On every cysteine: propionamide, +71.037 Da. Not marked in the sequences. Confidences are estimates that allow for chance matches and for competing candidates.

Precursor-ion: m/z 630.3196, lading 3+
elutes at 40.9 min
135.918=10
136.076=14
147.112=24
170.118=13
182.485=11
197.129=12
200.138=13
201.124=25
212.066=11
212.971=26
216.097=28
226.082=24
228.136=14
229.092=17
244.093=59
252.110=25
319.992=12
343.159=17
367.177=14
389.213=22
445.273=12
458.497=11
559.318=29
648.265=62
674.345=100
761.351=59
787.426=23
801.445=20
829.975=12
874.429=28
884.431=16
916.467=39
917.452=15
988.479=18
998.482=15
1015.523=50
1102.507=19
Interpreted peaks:
- 147.112: y(1)
- 229.092: int(NN)
- 445.273: y(4)
- 559.318: y(5)
- 648.265: b(6)
- 674.345: y(6)
- 761.351: b(7)
- 787.426: y(7)
- 874.429: b(8)
- 884.431: y(8)-NH3
- 988.479: b(9)
- 998.482: y(9)-NH3
- 1015.523: y(9)
- 1102.507: b(10)
First choice: KGGEM[Oxidation]EILNNIDNQGIK
P(correct): 0.99
Next best: none
PTMs: oxidation on M5
Error: +0.5 ppm
Explained intensity: 51%
Bond coverage: 9 of 16
Source protein: IQ motif containing GTPase activating protein 2 (IQGAP2, A0AAA9TLU6)
Protein positions: 860-876
Order taken from the database: K1-E6, Q14-I16
Probably mixed in: NEVDADLINAGK [z=2] - b(2) 244.093, b(3) 343.159, y(4) 389.213, y(8) 801.445, y(9) 916.467

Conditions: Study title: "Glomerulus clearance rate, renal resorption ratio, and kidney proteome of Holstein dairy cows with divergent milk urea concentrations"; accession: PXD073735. The sample was obtained from Bos taurus. Sample details: strain: German Holstein; material: kidney cortex and medulla; medium: total mixed ration, 15% crude protein. Peptides were generated by digestion with trypsin. For these measurements the instrument was Q Exactive HF.